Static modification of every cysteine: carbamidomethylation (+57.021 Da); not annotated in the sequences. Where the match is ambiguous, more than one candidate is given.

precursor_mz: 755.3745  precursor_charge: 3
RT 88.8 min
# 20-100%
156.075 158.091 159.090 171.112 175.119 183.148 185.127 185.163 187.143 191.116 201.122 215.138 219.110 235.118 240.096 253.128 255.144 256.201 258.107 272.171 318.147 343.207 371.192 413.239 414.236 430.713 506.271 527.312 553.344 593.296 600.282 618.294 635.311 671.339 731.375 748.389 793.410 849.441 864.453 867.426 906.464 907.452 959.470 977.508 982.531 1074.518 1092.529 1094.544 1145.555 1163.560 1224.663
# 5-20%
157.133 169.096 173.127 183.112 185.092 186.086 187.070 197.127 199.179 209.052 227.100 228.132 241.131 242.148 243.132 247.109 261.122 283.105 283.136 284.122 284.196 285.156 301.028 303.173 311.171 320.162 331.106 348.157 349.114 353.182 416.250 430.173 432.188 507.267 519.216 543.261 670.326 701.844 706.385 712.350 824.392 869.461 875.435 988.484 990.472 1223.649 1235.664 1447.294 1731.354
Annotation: y1 (175.119) | y2 (272.171) | y3 (343.207) | y4 (506.271) | y5 (635.311) | y6 (748.389) | y7 (849.441) | y8 (906.464) | y9 (977.508) | y10 (1092.529) | y11 (1163.560) | b2 (171.112) | b3 (318.147) | b4 (432.188) | b5 (519.216) | b6 (618.294) | b7 (731.375) | b9 (988.484) | y1-NH3 (158.091) | y2-NH3 (255.144) | y10-H2O (1074.518) | y11-H2O (1145.555) | y16-H2O^2+ (864.453) | b6-H2O (600.282) | internal-ADA (258.107) | internal-M(ox)NS-H2O (331.106) | internal-M(ox)NS (349.114) | internal-IEQ-H2O (353.182) | internal-IEQ (371.192) | internal-NSVI (414.236)
Rank 1: AVM(ox)NSVIEQLADAGTIEYAPR
Confidence in the match: 0.99
Could also be: nothing close
Elemental formula: C97H158N26O34S
Mass error: -6.1 ppm
Matched intensity: 42%
Backbone bonds with an ion: 18 of 20
Protein match: Translation initiation factor IF-3 (infC, A0A0K2G714)
Protein positions: 129-149
Species: Nitrospira moscoviensis
Measured neutral mass: 2263.102 Da
Order not shown by the fragments: A1-V2, E8-Q9

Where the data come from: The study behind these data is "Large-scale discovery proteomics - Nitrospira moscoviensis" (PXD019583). Organism: Nitrospira moscoviensis. Recorded for this sample: run type: fraction series; strain: M-1; genome: NZ_CP011801.1; material: cells; medium: NOB mineral salts medium with nitrite; setting: membrane bioreactor, steady state; extract: soluble protein fraction, high pH reversed-phase fractionated; fraction: high pH fraction 6. The protease used was trypsin. Measurements were performed with Q Exactive as the instrument.